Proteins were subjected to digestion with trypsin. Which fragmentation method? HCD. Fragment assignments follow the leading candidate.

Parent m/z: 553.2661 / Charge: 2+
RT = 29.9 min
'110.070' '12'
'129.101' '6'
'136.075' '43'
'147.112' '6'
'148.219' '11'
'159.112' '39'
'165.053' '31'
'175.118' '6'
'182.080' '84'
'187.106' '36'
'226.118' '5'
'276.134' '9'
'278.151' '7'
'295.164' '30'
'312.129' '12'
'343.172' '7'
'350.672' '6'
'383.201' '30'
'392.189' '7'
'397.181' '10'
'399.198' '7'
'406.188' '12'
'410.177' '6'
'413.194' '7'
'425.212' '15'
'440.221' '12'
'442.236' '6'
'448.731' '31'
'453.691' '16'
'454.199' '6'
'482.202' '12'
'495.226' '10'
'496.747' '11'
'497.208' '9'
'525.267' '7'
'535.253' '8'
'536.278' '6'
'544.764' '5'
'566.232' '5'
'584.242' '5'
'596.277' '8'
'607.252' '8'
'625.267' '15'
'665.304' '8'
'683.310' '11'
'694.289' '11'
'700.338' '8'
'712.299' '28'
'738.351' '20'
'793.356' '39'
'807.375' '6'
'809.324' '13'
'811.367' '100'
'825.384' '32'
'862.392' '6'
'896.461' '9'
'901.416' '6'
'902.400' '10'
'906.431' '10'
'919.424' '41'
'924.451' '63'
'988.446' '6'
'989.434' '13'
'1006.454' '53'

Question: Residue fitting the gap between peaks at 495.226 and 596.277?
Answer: Gap 101.051: threonine (T), residue mass 101.048.

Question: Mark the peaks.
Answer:
| m/z | ion |
|---|---|
| 182.080 | y1 +Y |
| 295.164 | y2 +L |
| 862.392 | y8 |
| 919.424 | y9 +G |
| 1006.454 | y10 +S |
| 187.106 | b2 +VS |
| 495.226 | b6 |
| 596.277 | b7 +T |
| 683.310 | b8 +S |
| 811.367 | b9 +Q |
| 406.188 | b9++ |
| 924.451 | b10 +L |
| 901.416 | y9-H2O |
| 902.400 | y9-NH3 |
| 988.446 | y10-H2O |
| 989.434 | y10-NH3 |
| 226.118 | b3-H2O |
| 665.304 | b8-H2O |
| 793.356 | b9-H2O |
| 397.181 | b9-H2O++ |
| 906.431 | b10-H2O |
| 159.112 | a2 |
| 896.461 | a10 |
| 454.199 | int. HTSQ |
| 110.070 | imm(H) |
| 136.075 | imm(Y) |

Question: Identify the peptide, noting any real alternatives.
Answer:
- VSGGGHTSQLY	very high, 99%

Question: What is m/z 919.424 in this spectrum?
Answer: m/z 919.424 is assigned as y9, that is, the last 9 residues (GGGHTSQLY), charge 1+.

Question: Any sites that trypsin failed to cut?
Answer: Zero.

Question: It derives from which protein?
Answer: RHTO0S22e00452g1_1 (RHTO0S_22e00452g, A0A061BHV9, Rhodotorula toruloides), residues 78 to 88; the same sequence is also encoded elsewhere (other genes: 2).

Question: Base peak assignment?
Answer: mz=811.367; ion=b9; description=the first 9 residues (VSGGGHTSQ), charge 1+